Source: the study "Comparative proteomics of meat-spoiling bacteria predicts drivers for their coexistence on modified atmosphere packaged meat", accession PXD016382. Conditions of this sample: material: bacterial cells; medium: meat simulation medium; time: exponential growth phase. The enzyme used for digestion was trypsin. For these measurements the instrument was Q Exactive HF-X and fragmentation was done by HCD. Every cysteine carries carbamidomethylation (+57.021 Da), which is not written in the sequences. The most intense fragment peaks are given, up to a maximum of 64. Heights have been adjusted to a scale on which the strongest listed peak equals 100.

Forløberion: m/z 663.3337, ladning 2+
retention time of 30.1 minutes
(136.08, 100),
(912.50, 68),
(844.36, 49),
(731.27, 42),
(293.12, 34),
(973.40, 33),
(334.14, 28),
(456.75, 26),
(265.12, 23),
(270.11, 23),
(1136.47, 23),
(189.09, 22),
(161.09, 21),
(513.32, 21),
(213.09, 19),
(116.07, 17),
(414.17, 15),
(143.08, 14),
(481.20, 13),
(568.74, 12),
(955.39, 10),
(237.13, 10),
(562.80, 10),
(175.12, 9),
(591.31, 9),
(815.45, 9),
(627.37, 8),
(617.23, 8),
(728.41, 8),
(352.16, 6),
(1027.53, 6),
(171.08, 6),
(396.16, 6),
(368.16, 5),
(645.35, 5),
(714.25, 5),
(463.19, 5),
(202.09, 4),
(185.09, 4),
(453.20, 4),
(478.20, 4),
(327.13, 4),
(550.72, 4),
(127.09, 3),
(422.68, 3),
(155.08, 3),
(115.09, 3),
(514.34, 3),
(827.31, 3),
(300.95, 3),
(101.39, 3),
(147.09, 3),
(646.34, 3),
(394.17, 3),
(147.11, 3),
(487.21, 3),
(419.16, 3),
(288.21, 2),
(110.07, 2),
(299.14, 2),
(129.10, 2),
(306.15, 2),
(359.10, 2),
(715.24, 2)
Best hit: SGGPDPSTNPQLR - 99%
Formula: C54H88N18O21
Explained intensity: 28%
Cleavages seen: 10 of 12
Precursor neutral mass: 1324.653 Da
Stretches of unproven order: S1-G2, P10-Q11
Marked peaks: y8 = 912.50; y8++ = 456.75; internal GPD = 270.11; y4 = 513.32; b5 = 414.17; y10++ = 562.80; y1 = 175.12; y11++ = 591.31; y7 = 815.45; y5 = 627.37; y6 = 728.41; y9 = 1027.53; b5-H2O = 396.16; b3 = 202.09; internal GGPD = 327.13; y2 = 288.21; b4 = 299.14